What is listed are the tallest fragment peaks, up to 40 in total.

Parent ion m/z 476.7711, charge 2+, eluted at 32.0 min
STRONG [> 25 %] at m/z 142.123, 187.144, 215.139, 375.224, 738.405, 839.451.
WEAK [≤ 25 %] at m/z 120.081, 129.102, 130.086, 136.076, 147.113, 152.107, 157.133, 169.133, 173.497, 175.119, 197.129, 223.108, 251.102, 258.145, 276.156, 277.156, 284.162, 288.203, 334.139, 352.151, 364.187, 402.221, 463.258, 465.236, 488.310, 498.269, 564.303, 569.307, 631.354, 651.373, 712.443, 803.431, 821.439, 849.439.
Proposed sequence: ITSYIVEK
Match confidence: 99%
Next best: none in contention
Modified residues: none; Calculated mass: 951.5277 Da; Error: -0.1 ppm; Share of listed intensity explained: 81%; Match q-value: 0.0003; Observed mass: 951.528 Da
Fragment annotation:
738.405: y6
187.144: a2
839.451: y7
215.139: b2
375.224: y3
364.187: int(SYI)
276.156: y2
651.373: y5
129.102: y1-H2O
147.113: y1
488.310: y4
465.236: b4
258.145: y2-H2O
197.129: b2-H2O
251.102: int(SY)
352.151: int(TSY)
136.076: imm. Y
463.258: int(SYIV)
334.139: int(TSY-H2O)
821.439: y7-H2O
223.108: int(SY-CO)
130.086: y1-NH3
277.156: int(YI)
284.162: b3-H2O

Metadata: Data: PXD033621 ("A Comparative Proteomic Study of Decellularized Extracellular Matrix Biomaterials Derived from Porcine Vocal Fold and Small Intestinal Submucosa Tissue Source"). Sample species: Sus scrofa. The sample: material: vocal fold; treatment: native (not decellularized). Protease used: trypsin. The instrument used was Orbitrap Fusion.